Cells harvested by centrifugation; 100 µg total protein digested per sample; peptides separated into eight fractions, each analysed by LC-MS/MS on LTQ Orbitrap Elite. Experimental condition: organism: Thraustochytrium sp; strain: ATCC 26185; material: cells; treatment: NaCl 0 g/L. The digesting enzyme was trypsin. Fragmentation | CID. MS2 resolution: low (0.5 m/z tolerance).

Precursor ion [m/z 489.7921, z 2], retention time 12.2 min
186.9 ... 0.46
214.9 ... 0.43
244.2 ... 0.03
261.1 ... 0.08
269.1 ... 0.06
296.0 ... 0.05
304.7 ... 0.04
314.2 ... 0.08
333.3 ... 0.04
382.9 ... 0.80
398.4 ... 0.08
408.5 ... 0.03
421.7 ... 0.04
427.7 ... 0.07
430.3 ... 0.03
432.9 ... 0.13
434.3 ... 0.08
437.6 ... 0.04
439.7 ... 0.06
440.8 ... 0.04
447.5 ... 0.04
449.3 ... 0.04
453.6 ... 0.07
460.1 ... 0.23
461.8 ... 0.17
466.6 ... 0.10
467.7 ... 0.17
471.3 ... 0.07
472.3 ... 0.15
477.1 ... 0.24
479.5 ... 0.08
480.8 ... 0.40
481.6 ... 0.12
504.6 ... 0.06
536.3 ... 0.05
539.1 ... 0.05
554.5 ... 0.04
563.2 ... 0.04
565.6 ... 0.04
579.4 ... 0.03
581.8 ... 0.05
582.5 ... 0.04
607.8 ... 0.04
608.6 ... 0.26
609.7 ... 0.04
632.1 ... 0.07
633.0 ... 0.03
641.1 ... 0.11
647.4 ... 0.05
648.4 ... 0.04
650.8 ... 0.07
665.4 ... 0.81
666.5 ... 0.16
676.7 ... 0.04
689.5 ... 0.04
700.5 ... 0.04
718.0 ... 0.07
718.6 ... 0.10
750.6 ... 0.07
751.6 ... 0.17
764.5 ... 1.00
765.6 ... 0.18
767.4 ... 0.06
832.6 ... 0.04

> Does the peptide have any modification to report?
Negative.

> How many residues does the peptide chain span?
Peptide length = 9 residues.

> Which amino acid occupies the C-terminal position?
Lysine, K.

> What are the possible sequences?
TLVGPIHNK
P(correct): 99%
Competing matches: n/a

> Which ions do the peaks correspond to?
186.9 a2 | 214.9 b2 | 244.2 y2-NH3 | 261.1 y2 | 314.2 b3 | 382.9 y7^2 | 398.4 y3 | 480.8 p-H2O^2 | 608.6 y5 | 609.7 y5 isotope | 665.4 y6 | 666.5 y6 isotope | 700.5 b7-H2O | 718.6 b7 | 764.5 y7 | 765.6 y7 isotope | 832.6 b8

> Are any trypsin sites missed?
It has none.